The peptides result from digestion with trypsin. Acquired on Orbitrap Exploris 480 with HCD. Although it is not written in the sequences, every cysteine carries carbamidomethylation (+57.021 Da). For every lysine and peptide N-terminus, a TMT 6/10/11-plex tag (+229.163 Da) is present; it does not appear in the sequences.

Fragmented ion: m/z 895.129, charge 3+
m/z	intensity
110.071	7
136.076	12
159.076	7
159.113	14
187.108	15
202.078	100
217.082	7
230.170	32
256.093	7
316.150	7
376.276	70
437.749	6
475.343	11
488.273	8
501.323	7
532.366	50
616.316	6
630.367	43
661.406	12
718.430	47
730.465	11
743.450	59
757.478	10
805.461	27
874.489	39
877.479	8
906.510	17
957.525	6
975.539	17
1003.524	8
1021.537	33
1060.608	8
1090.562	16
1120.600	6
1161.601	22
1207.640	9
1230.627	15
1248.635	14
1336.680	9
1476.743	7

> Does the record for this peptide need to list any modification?
Yes, specifically deamidation on N8.

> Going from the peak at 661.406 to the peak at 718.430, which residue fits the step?
The gap equals 57.024 and corresponds to glycine (G), which has a residue mass of 57.021.

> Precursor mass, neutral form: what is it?
Evaluating 3 × (m/z − 1.00728) gives 2682.365 Da.

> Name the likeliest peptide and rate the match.
TGIEIMTN(deam)ASVESVDTSGEGVK
Confidence: confident, 99%

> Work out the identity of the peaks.
159.076 int. AS
159.113 int. SV-CO
187.108 int. SV
217.082 int. TN(deam)
230.170 tag ion
316.150 int. SVE
376.276 y(1)
475.343 y(2)
501.323 b(3)
532.366 y(3)
630.367 b(4)
661.406 y(4)
718.430 y(5)
743.450 b(5)
805.461 y(6)
874.489 b(6)
906.510 y(7)
957.525 b(7)-H2O
975.539 b(7)
1003.524 y(8)-H2O
1021.537 y(8)
1090.562 b(8)
1120.600 y(9)
1161.601 b(9)
1207.640 y(10)
1230.627 b(10)-H2O
1248.635 b(10)
1336.680 y(11)
1476.743 b(12)

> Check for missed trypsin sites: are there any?
None present.

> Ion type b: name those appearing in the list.
b3, b4, b5, b6, b7, b8, b9, b10 and b12.